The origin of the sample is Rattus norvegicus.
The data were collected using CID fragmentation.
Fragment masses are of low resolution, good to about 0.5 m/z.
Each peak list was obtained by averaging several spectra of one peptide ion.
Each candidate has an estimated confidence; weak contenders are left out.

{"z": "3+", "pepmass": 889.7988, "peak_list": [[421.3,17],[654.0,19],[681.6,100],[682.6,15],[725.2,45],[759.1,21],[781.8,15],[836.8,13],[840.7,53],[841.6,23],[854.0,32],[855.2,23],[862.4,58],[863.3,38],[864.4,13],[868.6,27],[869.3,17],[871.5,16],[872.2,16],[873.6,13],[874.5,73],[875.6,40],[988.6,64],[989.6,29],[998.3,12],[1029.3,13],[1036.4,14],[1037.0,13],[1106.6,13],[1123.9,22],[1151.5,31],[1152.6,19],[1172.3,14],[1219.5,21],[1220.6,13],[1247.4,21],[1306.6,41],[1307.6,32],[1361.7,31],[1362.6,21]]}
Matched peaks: 421.3 (y3 +FVR) | 874.5 (y7) | 988.6 (y8 +N) | 1151.5 (y9 +Y) | 1361.7 (y11 +PI) | 681.6 (y11++) | 725.2 (y12++ +S) | 781.8 (y13++ +L) | 862.4 (b7) | 1106.6 (b9 +PF) | 1219.5 (b10 +L) | 1306.6 (b11 +S) | 654.0 (b11++) | 759.1 (b13++ +PI) | 840.7 (b14++ +Y) | 1123.9 (b19++) | 1247.4 (b21++ +FV) | 863.3 (b7 13C) | 875.6 (y7 13C) | 989.6 (y8 13C) | 1152.6 (y9 13C) | 1220.6 (b10 13C) | 1307.6 (b11 13C) | 1362.6 (y11 13C)
Best match: KNYVEDIPFLSPIYNPQEVFVR
Assignment confidence: 90%
Next best: none in contention
Formula: C126H187N29O35
Cleavages seen: 9 of 21